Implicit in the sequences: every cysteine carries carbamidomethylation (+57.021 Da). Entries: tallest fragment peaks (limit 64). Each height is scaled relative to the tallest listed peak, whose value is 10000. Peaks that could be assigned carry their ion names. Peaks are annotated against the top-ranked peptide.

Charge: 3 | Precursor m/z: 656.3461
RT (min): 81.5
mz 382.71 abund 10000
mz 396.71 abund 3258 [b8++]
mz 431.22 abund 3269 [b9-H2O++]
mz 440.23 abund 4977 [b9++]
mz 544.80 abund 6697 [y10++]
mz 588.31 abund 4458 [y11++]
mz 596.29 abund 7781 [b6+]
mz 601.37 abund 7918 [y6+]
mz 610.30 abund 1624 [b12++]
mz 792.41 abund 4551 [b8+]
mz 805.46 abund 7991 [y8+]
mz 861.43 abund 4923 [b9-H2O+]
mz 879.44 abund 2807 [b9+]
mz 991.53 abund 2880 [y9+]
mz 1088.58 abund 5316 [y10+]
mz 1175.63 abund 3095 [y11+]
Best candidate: TSGGRHPVSPWGFPTKGAK 90%
Modified residues: none
Chemical formula: C89H135N27O24
Calculated mass: 1966.0173 Da
Bonds covered: 7 of 18
Protein: Large ribosomal subunit protein uL2 (rplB, Q88QN2)
Residues whose order the peaks leave open: T1-H6, P7-V8, P14-K19

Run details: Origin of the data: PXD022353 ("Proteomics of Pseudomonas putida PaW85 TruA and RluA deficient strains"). The sample was sourced from Pseudomonas putida KT2440. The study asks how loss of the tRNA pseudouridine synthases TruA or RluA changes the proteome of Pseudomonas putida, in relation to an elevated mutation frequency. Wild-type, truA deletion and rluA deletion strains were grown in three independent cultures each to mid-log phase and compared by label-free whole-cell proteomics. Recorded for this sample: strain: PaW85 (KT2440 isogenic); material: whole cells; genotype: wild type; medium: M9 glucose + casamino acids; time: mid-log phase. Proteins were cut into peptides with trypsin. Source instrument: LTQ Orbitrap XL.